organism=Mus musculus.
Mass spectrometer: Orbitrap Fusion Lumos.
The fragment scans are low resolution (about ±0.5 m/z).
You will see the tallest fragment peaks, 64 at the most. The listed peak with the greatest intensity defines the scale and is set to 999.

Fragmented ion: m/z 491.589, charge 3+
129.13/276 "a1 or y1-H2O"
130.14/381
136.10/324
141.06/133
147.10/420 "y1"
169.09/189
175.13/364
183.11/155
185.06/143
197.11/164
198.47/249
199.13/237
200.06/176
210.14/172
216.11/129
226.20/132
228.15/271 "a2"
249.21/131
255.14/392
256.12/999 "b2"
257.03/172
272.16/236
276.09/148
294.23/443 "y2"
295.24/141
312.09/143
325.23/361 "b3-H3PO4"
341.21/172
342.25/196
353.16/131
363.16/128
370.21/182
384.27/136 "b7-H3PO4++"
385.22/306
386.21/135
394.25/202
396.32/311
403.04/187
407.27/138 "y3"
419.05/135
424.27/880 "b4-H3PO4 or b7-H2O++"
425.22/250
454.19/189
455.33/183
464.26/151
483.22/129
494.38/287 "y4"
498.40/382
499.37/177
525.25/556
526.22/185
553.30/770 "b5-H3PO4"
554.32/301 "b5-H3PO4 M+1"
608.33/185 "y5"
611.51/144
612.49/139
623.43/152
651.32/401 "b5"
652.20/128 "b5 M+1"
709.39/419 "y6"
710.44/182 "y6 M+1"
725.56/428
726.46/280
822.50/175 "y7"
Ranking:
1. RVS(+79.97)VELTNSLFK, probability 0.99
Modifications: phosphorylation on S3 | Theoretical neutral mass: 1471.7436 Da | Explained intensity: 41% | Bonds covered: 8 of 11 | From protein: Junction plakoglobin (Jup, Q02257) | Species: Mus musculus